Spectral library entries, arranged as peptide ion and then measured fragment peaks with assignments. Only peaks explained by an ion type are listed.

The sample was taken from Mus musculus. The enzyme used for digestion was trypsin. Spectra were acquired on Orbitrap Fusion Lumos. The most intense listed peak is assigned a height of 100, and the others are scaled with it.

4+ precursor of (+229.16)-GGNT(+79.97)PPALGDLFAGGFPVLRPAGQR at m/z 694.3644
  120.081; 49 "immonium F"
  169.133; 11 "internal PV-CO"
  175.119; 11 "y1"
  197.128; 13 "internal PV"
  230.170; 65 "intact tag"
  242.150; 11 "internal ALG"
  286.140; 17 "internal LGD"
  458.256; 24 "b3"
  497.301; 12 "y9++"
  528.290; 16 "y5"
  541.293; 79 "b4-H3PO4"
  551.284; 10 "internal PPALGD"
  599.346; 26 "y11++"
  627.857; 72 "y12++"
  638.346; 23 "b5-H3PO4"
  639.270; 39 "b4"
  663.375; 100 "y13++"
  736.323; 20 "b5"
  736.910; 99 "y14++"
  793.452; 44 "y15++"
  806.433; 11 "b7-H3PO4"
  850.965; 30 "y16++"
  879.475; 90 "y17++"
  904.413; 27 "b7"
  936.017; 39 "y18++"
  976.568; 29 "y9-NH3"
  1189.544; 15 "b10"
Probability correct: 99%

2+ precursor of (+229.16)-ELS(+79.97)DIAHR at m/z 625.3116
  110.071; 2 "immonium H"
  175.119; 8 "y1"
  230.170; 5 "intact tag"
  295.151; 1 "y2-NH3"
  312.178; 2 "y2"
  331.218; 1 "a1"
  359.213; 3 "b1"
  383.215; 3 "y3"
  472.297; 2 "b2"
  496.299; 11 "y4"
  541.318; 2 "b3-H3PO4"
  576.322; 100 "precursor-H3PO4++"
  611.326; 2 "y5"
  616.306; 1 "precursor-H2O++"
  656.345; 11 "b4-H3PO4"
  754.322; 1 "b4"
  769.429; 2 "b5-H3PO4"
  793.431; 3 "y7-H3PO4"
  840.465; 6 "b6-H3PO4"
  977.523; 2 "b7-H3PO4"
Probability correct: 99%